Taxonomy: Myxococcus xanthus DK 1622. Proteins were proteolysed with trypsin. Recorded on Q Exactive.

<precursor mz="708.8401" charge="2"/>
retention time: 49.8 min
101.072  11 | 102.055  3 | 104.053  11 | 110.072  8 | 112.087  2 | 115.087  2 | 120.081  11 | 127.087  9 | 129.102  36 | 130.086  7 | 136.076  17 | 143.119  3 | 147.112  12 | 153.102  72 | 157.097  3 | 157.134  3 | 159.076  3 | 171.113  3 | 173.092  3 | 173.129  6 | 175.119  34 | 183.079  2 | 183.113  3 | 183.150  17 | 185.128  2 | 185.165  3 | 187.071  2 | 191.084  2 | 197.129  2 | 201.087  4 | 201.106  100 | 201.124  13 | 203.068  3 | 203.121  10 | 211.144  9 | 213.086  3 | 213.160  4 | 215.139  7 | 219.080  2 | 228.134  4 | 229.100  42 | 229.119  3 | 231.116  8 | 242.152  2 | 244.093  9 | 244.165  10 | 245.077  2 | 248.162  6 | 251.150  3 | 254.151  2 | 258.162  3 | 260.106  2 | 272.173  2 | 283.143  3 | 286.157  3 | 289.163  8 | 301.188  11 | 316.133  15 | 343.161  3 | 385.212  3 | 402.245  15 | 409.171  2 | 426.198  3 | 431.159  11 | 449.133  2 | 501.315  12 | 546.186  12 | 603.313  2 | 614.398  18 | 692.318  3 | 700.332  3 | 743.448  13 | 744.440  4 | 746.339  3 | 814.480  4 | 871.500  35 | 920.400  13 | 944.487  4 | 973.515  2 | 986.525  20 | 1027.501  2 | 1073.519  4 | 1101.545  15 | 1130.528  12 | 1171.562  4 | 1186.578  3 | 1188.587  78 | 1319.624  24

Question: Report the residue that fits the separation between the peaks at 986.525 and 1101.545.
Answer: Difference 115.020, in line with aspartate (D) (residue mass 115.027).

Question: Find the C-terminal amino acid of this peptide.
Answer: Arginine, R.

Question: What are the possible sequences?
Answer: {"PMSDDGAELVLNR": 0.99}

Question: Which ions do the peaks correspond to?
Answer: 102.055 immonium E, 104.053 immonium M, 112.087 immonium R-NH3, 173.092 AE-CO internal, 175.119 y1, 185.165 LV-CO internal, 191.084 MS-CO internal, 201.087 AE internal, 201.106 a2, 203.068 SD internal, 213.160 LV internal, 219.080 MS internal, 228.134 LN internal, 229.100 b2, 244.093 DGA internal, 289.163 y2, 316.133 b3, 402.245 y3, 431.159 b4, 449.133 MSDD internal, 501.315 y4, 546.186 b5, 614.398 y5, 700.332 parent-NH3++, 743.448 y6, 814.480 y7, 871.500 y8, 986.525 y9, 1101.545 y10, 1171.562 y11-NH3, 1188.587 y11, 1319.624 y12

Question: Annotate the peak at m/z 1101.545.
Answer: The peak at m/z 1101.545 is assigned to y10, which represents the last 10 residues (DDGAELVLNR), charge 1+.